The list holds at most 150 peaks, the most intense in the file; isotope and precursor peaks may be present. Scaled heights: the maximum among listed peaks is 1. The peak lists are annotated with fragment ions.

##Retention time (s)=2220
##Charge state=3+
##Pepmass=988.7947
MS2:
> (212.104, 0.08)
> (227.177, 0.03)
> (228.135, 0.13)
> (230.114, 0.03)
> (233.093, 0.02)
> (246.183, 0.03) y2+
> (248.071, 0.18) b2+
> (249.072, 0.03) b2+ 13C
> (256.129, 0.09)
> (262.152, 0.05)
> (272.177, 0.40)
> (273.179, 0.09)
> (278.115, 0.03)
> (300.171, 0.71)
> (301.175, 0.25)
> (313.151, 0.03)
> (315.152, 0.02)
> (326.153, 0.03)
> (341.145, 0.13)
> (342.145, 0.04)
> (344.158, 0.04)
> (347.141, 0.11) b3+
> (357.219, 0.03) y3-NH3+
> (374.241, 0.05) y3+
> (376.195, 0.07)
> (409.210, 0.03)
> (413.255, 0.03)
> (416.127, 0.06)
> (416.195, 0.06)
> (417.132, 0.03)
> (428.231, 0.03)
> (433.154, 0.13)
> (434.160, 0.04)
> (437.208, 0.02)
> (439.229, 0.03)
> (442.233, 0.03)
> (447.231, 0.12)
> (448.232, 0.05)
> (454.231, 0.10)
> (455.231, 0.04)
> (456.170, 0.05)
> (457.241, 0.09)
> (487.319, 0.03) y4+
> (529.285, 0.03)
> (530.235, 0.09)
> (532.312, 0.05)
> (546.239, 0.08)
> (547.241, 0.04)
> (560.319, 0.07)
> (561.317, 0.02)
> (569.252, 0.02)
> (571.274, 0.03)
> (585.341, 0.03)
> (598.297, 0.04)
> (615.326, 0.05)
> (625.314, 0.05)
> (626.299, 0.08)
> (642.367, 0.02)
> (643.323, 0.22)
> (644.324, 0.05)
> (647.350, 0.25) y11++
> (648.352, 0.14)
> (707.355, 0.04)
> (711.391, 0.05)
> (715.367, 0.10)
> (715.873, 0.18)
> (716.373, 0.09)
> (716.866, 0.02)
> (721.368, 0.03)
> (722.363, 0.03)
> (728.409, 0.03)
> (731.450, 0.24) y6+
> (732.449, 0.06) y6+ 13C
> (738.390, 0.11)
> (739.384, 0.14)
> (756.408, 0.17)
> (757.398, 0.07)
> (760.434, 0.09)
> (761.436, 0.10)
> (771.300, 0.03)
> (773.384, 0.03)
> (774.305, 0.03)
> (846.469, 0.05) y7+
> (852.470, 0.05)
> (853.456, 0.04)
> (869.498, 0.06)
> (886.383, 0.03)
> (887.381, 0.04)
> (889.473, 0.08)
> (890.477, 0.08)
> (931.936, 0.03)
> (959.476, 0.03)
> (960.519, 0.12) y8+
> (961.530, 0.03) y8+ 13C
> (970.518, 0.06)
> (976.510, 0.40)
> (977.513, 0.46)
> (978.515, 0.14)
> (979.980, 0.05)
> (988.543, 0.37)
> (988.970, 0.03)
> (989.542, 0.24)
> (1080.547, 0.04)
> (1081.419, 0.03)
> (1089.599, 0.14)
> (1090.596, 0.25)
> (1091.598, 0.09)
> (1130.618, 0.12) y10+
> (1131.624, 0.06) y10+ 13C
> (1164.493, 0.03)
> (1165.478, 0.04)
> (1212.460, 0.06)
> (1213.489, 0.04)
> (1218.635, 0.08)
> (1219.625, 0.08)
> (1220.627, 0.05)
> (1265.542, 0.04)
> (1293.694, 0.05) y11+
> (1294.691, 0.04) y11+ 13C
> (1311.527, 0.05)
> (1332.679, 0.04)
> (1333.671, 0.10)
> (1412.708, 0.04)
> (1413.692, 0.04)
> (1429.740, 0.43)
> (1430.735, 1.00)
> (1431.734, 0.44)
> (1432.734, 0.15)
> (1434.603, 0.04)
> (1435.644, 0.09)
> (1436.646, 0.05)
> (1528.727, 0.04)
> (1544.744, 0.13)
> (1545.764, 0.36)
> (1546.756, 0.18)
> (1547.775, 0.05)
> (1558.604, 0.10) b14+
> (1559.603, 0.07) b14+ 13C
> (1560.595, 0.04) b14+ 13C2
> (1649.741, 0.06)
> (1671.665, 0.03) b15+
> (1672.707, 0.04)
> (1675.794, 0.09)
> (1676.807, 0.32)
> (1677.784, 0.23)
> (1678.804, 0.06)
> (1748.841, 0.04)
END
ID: SC(cam)VMSGYTHGAEYDIYGINDPFLQVK, strong
Mods: carbamidomethylation on C2 | Chemical formula: C132H194N32O42S2 | Matched intensity: 12% | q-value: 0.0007 | Order not fixed by the main ion series: S1-C2, M4-D14, G17-I18, P21-F22, V25-K26
Probable co-eluting peptide: IWMDPNEISEISLANSR (2+, m/z 987.99): y2+ at 262.152 | b2+ at 300.171 | y3+ at 376.195 | y4+ at 447.231 | b4+ at 546.239 | y5+ at 560.319 | y7+ at 760.434 | b7+ at 886.383 | y8+ at 889.473 | y9+ at 976.510 | y10+ at 1089.599 | y11+ at 1218.635 | y12+ at 1332.679 | y13+ at 1429.740 | y15+ at 1675.794

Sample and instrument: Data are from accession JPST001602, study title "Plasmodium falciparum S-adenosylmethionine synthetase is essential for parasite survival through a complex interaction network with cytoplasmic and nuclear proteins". Conditions of this sample: organism: Plasmodium falciparum; strain: NF54; extract: streptavidin pull-down of biotinylated proteins; method: nanoLC-MS/MS Orbitrap Exploris 480 DDA positive mode. Proteins were digested with trypsin. Fragment ions were generated by HCD.